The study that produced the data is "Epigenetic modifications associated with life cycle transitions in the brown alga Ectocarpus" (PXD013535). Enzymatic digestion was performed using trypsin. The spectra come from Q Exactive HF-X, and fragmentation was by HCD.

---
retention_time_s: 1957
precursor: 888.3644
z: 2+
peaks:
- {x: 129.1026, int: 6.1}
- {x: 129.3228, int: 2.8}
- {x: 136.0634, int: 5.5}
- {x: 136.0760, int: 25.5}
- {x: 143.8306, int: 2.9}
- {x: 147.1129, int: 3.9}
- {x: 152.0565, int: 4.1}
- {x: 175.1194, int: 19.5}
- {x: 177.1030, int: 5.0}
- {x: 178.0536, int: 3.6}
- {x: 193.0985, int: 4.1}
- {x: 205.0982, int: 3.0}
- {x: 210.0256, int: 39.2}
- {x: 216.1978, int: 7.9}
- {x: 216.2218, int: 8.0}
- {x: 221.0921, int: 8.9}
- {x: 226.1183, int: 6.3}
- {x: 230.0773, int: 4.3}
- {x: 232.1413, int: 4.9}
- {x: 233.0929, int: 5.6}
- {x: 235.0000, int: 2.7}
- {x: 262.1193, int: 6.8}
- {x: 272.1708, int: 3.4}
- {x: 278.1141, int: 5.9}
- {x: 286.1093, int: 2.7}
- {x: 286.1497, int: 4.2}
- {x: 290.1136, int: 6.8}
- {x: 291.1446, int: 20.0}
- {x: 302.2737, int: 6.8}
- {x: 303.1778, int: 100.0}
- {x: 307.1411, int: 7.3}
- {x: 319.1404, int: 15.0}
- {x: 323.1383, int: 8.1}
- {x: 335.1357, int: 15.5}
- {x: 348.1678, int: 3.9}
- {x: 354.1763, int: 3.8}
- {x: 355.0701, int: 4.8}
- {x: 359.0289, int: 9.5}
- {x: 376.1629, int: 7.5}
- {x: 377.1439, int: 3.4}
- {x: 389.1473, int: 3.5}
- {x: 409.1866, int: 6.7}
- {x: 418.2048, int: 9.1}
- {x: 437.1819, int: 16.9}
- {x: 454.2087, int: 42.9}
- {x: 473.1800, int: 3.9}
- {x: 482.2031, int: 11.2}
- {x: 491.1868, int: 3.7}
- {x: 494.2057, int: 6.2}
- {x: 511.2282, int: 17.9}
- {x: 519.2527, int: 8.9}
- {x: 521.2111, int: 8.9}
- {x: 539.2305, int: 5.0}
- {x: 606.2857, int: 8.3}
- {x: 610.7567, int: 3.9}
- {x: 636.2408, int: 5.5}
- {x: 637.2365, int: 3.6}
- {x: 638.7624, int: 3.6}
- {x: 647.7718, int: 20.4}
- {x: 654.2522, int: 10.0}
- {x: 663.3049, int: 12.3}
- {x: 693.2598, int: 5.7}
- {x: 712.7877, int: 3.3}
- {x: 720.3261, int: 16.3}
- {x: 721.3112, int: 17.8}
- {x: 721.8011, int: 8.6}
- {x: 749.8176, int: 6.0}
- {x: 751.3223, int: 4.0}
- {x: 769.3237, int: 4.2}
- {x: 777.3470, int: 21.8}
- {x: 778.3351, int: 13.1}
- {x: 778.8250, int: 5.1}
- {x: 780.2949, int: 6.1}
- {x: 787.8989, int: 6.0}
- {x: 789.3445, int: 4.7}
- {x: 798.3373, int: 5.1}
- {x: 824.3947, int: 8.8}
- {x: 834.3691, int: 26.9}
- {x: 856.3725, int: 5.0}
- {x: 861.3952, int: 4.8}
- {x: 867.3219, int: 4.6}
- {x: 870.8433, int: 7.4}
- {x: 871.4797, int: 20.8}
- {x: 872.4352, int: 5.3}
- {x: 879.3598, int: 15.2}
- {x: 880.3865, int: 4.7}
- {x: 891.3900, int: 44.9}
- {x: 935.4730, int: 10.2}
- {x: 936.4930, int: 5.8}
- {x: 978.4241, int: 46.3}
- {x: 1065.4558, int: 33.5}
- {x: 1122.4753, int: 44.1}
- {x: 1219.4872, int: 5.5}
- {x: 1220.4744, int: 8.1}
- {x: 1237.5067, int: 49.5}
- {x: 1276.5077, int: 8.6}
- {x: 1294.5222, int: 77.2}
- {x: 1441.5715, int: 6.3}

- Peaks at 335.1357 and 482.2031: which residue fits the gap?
  Gap of 147.0674 observed, consistent with residue mass 147.0684 for phenylalanine (F).

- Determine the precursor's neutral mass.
  With 1.00728 as the proton mass, (m/z − 1.00728) × 2 = 1774.714 Da.

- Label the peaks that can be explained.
  175.1194  y1+
303.1778  y2+
418.2048  y3+
519.2527  y4+
606.2857  y5+
663.3049  y6+
720.3261  y7+
777.3470  y8+
834.3691  y9+
891.3900  y10+
978.4241  y11+
1065.4558  y12+
1122.4753  y13+
1237.5067  y14+
1294.5222  y15+
647.7718  y15++
749.8176  y17++
221.0921  b2+
278.1141  b3+
335.1357  b4+
482.2031  b5+
539.2305  b6+
654.2522  b7+
286.1497  y2-NH3+
1219.4872  y14-H2O+
1220.4744  y14-NH3+
1276.5077  y15-H2O+
638.7624  y15-H2O++
712.7877  y16-NH3++
769.3237  y18-H2O++
521.2111  b6-H2O+
636.2408  b7-H2O+
693.2598  b8-H2O+
780.2949  b9-H2O+
867.3219  b10-H2O+
193.0985  a2+
307.1411  a4+
454.2087  a5+
511.2282  a6+
879.3598  parent-H2O++
177.1030  int GF-CO
205.0982  int GF
230.0773  int GN[Deamidated]G
262.1193  int GGF
319.1404  int GGGF
377.1439  int GFGN[Deamidated]
136.0760  immonium Y

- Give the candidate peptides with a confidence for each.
  YGGGFGN[Deamidated]GSSGGGGGSTDQR (very high, 99%)